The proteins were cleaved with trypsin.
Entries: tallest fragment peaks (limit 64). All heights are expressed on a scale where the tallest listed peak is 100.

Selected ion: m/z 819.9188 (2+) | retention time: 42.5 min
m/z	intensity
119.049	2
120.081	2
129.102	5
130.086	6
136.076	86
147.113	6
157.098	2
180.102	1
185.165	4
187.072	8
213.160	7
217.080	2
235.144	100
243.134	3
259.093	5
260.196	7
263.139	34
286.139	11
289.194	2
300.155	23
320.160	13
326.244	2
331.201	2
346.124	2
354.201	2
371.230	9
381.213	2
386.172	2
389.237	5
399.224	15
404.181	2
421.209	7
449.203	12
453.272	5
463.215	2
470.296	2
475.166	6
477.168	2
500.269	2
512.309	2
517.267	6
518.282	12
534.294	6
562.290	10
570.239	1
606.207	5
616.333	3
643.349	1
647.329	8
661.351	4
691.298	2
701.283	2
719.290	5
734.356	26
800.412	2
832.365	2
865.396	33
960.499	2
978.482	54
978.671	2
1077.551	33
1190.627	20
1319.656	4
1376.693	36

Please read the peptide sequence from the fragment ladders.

The precursor is at m/z 819.9188, its charge is 2+, and its neutral mass is 1637.823 Da.

y series read C-terminus first; origin at water plus a proton (19.018):
y1 147.113: +128.095 = K
y2 260.196: +113.083 = L/I
y3 389.237: +129.041 = E
y4 518.282: +129.045 = E
y5 647.329: +129.047 = E
y6 734.356: +87.027 = S
y7 865.396: +131.040 = M
y8 978.482: +113.086 = L/I
y9 1077.551: +99.069 = V
y10 1190.627: +113.076 = L/I
y ion 1376.693: +186.066 = perhaps W, or A + D, or E + G (order unknown)
Difference between MH+ and the last y ion: 262.14 = perhaps V + Y (order unknown)

With a proton (1.007) as the starting point, the b ladder from the N-terminus reads:
b2 263.139: +262.132 = perhaps V + Y (order unknown)
b3 320.160: +57.021 = G
b4 449.203: +129.043 = E
b5 562.290: +113.087 = L/I
b6 661.351: +99.061 = V

Reading, N- to C-terminus: <gap 262.132>GELVLMSEEELK (unresolved stretches are given as masses). Any L could be I.

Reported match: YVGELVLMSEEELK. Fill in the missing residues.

262.132 = YV (calculated 262.132)
Whole peptide: calculated 1637.822 Da, measured 1637.823.

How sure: 0.99
Fragment annotation: 147.113 [y1]; 260.196 [y2]; 389.237 [y3]; 518.282 [y4]; 647.329 [y5]; 734.356 [y6]; 865.396 [y7]; 978.482 [y8]; 1077.551 [y9]; 1190.627 [y10]; 1376.693 [y12]; 263.139 [b2]; 320.160 [b3]; 449.203 [b4]; 562.290 [b5]; 661.351 [b6]; 129.102 [y1-H2O]; 130.086 [y1-NH3]; 371.230 [y3-H2O]; 500.269 [y4-H2O]; 643.349 [b6-H2O]; 235.144 [a2]; 421.209 [a4]; 534.294 [a5]; 157.098 [int VG]; 185.165 [int LV-CO]; 187.072 [int GE]; 213.160 [int LV]; 217.080 [int SE]; 243.134 [int EL]; 259.093 [int EE]; 286.139 [int VGE]; 300.155 [int GEL]; 326.244 [int LVL]; 346.124 [int SEE]; 399.224 [int VGEL]; 475.166 [int SEEE]; 477.168 [int MSEE]; 136.076 [imm. Y]